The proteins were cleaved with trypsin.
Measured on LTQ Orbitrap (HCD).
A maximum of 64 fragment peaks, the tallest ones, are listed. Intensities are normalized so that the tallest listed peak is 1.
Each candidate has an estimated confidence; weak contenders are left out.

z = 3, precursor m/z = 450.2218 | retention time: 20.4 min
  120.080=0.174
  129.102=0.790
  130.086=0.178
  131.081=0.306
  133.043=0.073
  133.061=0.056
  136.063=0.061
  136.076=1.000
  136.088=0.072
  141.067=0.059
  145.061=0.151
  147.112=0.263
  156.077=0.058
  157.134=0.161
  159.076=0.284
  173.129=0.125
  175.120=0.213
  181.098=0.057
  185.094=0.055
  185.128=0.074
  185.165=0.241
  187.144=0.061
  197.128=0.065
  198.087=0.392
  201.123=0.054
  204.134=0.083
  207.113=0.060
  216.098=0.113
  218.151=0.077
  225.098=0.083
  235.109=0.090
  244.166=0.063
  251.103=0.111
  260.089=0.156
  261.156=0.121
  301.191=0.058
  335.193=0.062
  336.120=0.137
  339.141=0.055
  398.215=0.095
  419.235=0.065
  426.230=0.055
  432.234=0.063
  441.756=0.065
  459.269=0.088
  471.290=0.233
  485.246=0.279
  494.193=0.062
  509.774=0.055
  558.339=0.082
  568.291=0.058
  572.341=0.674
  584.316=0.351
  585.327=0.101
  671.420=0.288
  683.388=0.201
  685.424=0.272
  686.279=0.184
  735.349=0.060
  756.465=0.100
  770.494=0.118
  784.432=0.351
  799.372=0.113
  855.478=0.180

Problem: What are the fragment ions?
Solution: [(147.11, "y(1)"), (261.16, "y(2)"), (131.08, "y(2)²⁺"), (398.22, "y(3)"), (485.25, "y(4)"), (584.32, "y(5)"), (683.39, "y(6)"), (784.43, "y(7)"), (855.48, "y(8)"), (509.77, "y(9)²⁺"), (159.08, "b(2)"), (216.10, "b(3)"), (494.19, "b(5)"), (129.10, "y(1)-H2O"), (130.09, "y(1)-NH3"), (419.24, "y(8)-H2O²⁺"), (141.07, "b(2)-H2O"), (198.09, "b(3)-H2O"), (145.06, "internal SG"), (173.13, "internal TV-CO"), (201.12, "internal TV"), (207.11, "internal YA-CO"), (225.10, "internal SH"), (235.11, "internal YA"), (260.09, "internal SGD"), (336.12, "internal GDY"), (339.14, "internal SHN"), (136.08, "Y immonium")]

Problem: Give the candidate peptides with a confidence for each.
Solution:
  ASGDYATVVSHNK, 99%